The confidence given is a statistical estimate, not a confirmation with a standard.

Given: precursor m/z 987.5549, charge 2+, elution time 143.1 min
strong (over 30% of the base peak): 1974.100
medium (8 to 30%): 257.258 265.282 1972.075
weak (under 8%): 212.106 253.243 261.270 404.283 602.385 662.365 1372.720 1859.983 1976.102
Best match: (+304.21)-VPTPNVSVVDLTC(+57.02)RL
Probability: 60%
Other contenders: anything else (prob. 40%)
Observed mass: 1973.095 Da
Assigned peaks:
662.365	y5
1372.720	y12
404.283	b1
602.385	b3
1974.100	p

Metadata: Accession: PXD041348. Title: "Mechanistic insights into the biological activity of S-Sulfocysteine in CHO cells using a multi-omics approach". The sample analysed here came from Cricetulus griseus. Protein cleavage by trypsin. What were the spectra measured on? timsTOF Pro.